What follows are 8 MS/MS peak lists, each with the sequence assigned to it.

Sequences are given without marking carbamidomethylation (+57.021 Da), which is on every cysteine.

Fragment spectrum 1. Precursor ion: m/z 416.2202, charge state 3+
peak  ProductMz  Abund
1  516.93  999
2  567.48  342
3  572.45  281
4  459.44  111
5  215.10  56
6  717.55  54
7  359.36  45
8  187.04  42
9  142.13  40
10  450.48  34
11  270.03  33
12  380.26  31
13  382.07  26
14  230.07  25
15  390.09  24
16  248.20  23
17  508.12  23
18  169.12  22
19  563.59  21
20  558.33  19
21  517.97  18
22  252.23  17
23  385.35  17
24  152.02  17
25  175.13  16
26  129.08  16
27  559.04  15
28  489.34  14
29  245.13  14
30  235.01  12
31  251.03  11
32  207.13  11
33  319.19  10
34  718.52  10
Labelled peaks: 390.09 is y3 +SKR; 717.55 is y6 +PMV; 359.36 is y6++; 459.44 is y8++ +EA; 516.93 is y9++ +D; 567.48 is y10++ +T; 215.10 is b2 +LT; 718.52 is y6 isotope
Shortlist:
1. LTDEAPMVSKR, 99%
Mods: none; Monoisotopic mass: 1245.6387 Da; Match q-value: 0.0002; Protein: DEAD-box ATP-dependent RNA helicase CshA (cshA, P96614); Position in protein: 434-444; Order not fixed by the main ion series: E4-A5, P6-V8, S9-R11

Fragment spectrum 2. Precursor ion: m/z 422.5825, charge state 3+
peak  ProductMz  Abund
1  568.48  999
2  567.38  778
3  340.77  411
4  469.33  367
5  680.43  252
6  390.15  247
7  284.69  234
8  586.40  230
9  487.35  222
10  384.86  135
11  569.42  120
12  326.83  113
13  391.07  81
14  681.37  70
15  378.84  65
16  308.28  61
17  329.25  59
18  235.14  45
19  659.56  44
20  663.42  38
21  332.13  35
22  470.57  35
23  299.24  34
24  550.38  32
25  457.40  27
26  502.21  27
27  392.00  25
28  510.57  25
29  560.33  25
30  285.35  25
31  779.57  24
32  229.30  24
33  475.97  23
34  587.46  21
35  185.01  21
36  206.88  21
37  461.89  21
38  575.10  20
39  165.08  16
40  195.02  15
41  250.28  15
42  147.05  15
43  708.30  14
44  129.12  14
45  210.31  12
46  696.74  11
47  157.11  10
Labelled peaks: 329.25 is y3 +PGR; 487.35 is y5 +GT; 586.40 is y6 +V; 567.38 is b5; 680.43 is b6 +I; 340.77 is b6++; 779.57 is b7 +V; 390.15 is b7++; 469.33 is b9++ +GT; 560.33 is y11-H2O++; 550.38 is b5-NH3; 663.42 is b6-NH3; 587.46 is y6 isotope; 681.37 is b6 isotope
Shortlist:
1. KNPNIIVGTPGR, 90%
Mods: none; Monoisotopic mass: 1264.7252 Da; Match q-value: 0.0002; Protein: DEAD-box ATP-dependent RNA helicase CshA (cshA, P96614); Position in protein: 120-131; Order not fixed by the main ion series: K1-I5, G8-T9, P10-R12

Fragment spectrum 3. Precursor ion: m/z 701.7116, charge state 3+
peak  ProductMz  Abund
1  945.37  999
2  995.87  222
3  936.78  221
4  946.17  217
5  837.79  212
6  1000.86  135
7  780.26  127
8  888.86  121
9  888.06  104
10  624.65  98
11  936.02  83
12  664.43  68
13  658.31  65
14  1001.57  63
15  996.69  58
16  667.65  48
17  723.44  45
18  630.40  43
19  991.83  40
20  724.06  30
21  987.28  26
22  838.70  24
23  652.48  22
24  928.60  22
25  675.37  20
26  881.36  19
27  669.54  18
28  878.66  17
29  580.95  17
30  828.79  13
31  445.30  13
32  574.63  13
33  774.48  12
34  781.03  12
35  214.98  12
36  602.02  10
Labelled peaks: 723.44 is y13++; 780.26 is y14++ +I; 837.79 is y15++ +D; 888.06 is y16++ +T; 945.37 is y17++ +N; 995.87 is y18++ +T; 658.31 is b6; 936.02 is y17-H2O++
Shortlist:
1. LTNTDITALKEEAEELGKK, 99%
Mods: none; Monoisotopic mass: 2102.1107 Da; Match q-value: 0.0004; Protein: DNA topoisomerase 4 subunit A (parC, Q45066); Position in protein: 430-448; Order not fixed by the main ion series: T7-K19

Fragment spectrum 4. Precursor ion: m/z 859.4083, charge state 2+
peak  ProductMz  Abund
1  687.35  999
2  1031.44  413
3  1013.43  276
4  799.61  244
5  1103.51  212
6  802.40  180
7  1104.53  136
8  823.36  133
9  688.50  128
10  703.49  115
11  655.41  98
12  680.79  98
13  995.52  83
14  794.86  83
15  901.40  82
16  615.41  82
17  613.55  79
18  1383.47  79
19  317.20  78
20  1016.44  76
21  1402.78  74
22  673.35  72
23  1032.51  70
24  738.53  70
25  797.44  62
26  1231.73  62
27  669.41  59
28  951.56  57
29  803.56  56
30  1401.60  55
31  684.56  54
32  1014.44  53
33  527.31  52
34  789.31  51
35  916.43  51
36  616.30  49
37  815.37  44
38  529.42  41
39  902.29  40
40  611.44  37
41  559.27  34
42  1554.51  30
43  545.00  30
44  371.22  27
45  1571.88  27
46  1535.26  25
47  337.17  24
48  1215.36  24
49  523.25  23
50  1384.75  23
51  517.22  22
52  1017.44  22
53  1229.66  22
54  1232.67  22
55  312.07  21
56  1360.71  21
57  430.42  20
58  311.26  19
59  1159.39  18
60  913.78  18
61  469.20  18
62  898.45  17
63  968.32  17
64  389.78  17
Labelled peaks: 317.20 is y3 +GLK; 687.35 is y7; 802.40 is y8 +D; 901.40 is y9 +V; 1016.44 is y10 +D; 1103.51 is y11 +S; 1231.73 is y12 +K; 1360.71 is y13 +E; 680.79 is y13++; 738.53 is y14++ +D; 794.86 is y15++ +I; 615.41 is b5; 916.43 is b8 +SDV; 1031.44 is b9 +D; 1401.60 is b13; 669.41 is y7-H2O; 469.20 is b4-H2O; 898.45 is b8-H2O; 1013.43 is b9-H2O; 789.31 is a7; 688.50 is y7 isotope; 803.56 is y8 isotope; 902.29 is y9 isotope; 1017.44 is y10 isotope; 1032.51 is b9 isotope; 1104.53 is y11 isotope; 1232.67 is y12 isotope
Shortlist:
1. EIDEKSDVDPSADGLK, 99%
Mods: none; Monoisotopic mass: 1716.8054 Da; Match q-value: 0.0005; Protein: Penicillin-binding protein 1A/1B (ponA, P39793); Position in protein: 307-322; Order not fixed by the main ion series: P10-D13, G14-K16

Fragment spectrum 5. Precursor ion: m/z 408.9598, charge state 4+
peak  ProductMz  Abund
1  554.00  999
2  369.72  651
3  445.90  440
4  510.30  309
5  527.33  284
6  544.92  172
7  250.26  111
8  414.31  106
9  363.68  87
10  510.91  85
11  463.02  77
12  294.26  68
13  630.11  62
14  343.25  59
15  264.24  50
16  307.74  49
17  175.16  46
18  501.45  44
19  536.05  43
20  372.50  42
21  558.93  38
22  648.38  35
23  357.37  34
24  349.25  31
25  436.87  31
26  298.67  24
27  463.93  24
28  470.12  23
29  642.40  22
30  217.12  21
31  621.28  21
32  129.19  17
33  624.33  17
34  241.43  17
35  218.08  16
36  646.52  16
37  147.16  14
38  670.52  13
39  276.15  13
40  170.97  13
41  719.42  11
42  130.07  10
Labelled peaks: 175.16 is y1 +R; 445.90 is y7++; 510.30 is y8++ +E; 554.00 is y9++ +S; 369.72 is y9+++; 357.37 is b3 +KVE; 414.31 is b4 +G; 527.33 is b5 +I; 264.24 is b5++; 307.74 is b6++ +S; 372.50 is b7++ +E; 544.92 is y9-H2O++
Shortlist:
1. KVEGISEVRDETDR, 90%
Mods: none; Monoisotopic mass: 1631.8115 Da; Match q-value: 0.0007; Protein: DNA topoisomerase 4 subunit A (parC, Q45066); Position in protein: 283-296; Order not fixed by the main ion series: K1-E3, V8-D13

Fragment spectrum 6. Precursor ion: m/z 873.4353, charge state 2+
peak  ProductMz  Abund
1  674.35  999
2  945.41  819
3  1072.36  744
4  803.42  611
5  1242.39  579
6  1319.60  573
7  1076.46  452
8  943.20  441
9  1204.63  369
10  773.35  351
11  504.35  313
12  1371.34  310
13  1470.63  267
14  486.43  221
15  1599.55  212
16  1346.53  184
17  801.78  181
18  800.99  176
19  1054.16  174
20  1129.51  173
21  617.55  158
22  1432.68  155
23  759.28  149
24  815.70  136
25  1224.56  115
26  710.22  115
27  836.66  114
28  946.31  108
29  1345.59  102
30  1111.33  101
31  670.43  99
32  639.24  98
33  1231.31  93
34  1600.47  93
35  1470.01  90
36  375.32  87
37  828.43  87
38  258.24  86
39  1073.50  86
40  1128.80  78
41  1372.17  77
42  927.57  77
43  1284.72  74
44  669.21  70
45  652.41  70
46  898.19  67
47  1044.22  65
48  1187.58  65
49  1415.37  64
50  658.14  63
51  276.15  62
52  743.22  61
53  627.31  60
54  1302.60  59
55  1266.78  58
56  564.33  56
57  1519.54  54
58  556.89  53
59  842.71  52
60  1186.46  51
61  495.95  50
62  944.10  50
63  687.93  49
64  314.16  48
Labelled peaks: 276.15 is y2 +EK; 375.32 is y3 +V; 504.35 is y4 +E; 617.55 is y5 +I; 674.35 is y6 +G; 803.42 is y7 +E; 945.41 is y9 +AA; 1076.46 is y10 +M; 1204.63 is y11 +Q; 1319.60 is y12 +D; 1432.68 is y13 +L; 314.16 is b3 +AEL; 670.43 is b6 +LDQ; 943.20 is b9 +MAA; 1072.36 is b10 +E; 1129.51 is b11 +G; 1242.39 is b12 +I; 1371.34 is b13 +E; 1470.63 is b14 +V; 1599.55 is b15 +E; 258.24 is y2-H2O; 927.57 is y9-H2O; 1186.46 is y11-H2O; 1187.58 is y11-NH3; 1302.60 is y12-NH3; 652.41 is b6-H2O; 1111.33 is b11-H2O; 1224.56 is b12-H2O; 773.35 is y14++ or a7; 944.10 is b9 isotope; 946.31 is y9 isotope; 1073.50 is b10 isotope; 1372.17 is b13 isotope; 1600.47 is b15 isotope
Shortlist:
1. AELLDQMAAEGIEVEK, 99%
Mods: none; Monoisotopic mass: 1744.8553 Da; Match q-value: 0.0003; Protein: Probable ribosomal RNA small subunit methyltransferase B (rsmB, P94464); Position in protein: 192-207; Order not fixed by the main ion series: A1-L3

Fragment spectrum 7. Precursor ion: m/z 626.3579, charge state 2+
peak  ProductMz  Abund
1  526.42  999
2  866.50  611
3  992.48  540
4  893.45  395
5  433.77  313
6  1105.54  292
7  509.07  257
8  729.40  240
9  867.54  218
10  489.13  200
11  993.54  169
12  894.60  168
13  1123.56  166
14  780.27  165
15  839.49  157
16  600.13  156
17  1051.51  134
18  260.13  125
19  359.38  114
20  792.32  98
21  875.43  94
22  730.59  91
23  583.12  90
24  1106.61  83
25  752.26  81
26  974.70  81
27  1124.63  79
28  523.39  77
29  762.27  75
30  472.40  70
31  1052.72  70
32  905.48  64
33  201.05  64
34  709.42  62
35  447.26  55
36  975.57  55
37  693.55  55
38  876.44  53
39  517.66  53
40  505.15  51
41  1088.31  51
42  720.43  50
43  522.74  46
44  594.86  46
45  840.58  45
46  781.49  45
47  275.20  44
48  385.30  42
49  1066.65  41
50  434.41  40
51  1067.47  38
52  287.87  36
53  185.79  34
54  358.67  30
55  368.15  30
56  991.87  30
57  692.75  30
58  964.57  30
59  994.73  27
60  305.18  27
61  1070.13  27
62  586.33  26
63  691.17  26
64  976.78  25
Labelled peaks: 260.13 is y2 +LK; 359.38 is y3 +V; 472.40 is y4 +I; 729.40 is y7 +DAA; 866.50 is y8 +H; 433.77 is y8++; 1051.51 is y10 +GQ; 526.42 is y10++; 583.12 is y11++ +L; 201.05 is b2 +SL; 709.42 is b7; 780.27 is b8 +A; 893.45 is b9 +I; 992.48 is b10 +V; 1105.54 is b11 +L; 368.15 is b4-H2O; 505.15 is b5-H2O; 762.27 is b8-H2O; 875.43 is b9-H2O; 964.57 is a10; 730.59 is y7 isotope; 867.54 is y8 isotope; 894.60 is b9 isotope; 993.54 is b10 isotope; 1106.61 is b11 isotope
Shortlist:
1. SLGQHDAAIVLK, 99%
Mods: none; Monoisotopic mass: 1250.6983 Da; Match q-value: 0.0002; Protein: UDP-N-acetylglucosamine--N-acetylmuramyl-(pentapeptide) pyrophosphoryl-undecaprenol N-acetylglucosamine transferase (murG, P37585); Position in protein: 301-312; Order not fixed by the main ion series: G3-Q4, D6-A7

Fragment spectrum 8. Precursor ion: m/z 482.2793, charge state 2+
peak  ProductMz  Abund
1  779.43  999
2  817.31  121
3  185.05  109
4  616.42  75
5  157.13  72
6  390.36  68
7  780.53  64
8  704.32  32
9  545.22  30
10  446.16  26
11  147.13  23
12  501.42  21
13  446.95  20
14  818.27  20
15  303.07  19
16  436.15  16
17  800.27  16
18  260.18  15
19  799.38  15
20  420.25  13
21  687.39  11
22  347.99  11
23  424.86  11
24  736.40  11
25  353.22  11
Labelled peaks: 147.13 is y1 +K; 260.18 is y2 +I; 501.42 is y4 +QL; 616.42 is y5 +D; 779.43 is y6 +Y; 390.36 is y6++; 185.05 is b2 +AI; 704.32 is b6; 817.31 is b7 +I; 446.16 is b4-NH3; 157.13 is a2; 780.53 is y6 isotope; 818.27 is b7 isotope
Shortlist:
1. AIYDQLIK, 99%
Mods: none; Monoisotopic mass: 962.5437 Da; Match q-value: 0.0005; Protein: Uncharacterized protein YtoI (ytoI, O34921); Position in protein: 178-185; Order not fixed by the main ion series: A1-I2, Q5-L6

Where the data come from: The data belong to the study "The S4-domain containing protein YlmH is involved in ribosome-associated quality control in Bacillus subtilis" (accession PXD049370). Derived from Bacillus subtilis subsp. subtilis str. 168. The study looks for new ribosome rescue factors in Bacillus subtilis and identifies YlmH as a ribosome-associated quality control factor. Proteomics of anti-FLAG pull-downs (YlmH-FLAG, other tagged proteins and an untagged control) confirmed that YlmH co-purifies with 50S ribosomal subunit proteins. Proteolysis was carried out with trypsin. Acquired on Q Exactive Plus. The fragment scans are low resolution (about ±0.5 m/z).